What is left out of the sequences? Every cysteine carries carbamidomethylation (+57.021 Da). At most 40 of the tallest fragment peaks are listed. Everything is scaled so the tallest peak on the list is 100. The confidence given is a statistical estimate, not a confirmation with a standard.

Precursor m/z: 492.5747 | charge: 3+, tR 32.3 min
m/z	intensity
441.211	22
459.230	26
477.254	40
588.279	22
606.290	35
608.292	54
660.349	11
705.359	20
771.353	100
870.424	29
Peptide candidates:
1) KDNTFVYMCGLK [0.90]
PTMs: only the fixed ones; Monoisotopic mass: 1474.6949 Da; Error: +5.0 ppm; Intensity explained: 90%; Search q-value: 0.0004; Neutral mass: 1474.702 Da; Residues whose order the peaks leave open: K1-F5, C9-K12
Ion assignments:
mz,ion
441.211,b4-H2O
477.254,y4
588.279,b5-H2O
606.290,b5
608.292,y5
705.359,b6
771.353,y6
870.424,y7

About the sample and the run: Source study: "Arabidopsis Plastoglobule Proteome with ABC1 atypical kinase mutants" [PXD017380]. The sample is from Arabidopsis thaliana. Sample details: strain: Col-0; time: 2.5 weeks growth; medium: soil, 16 hour photoperiod. The protein sample was treated with trypsin for digestion. The instrument in this experiment was Q Exactive.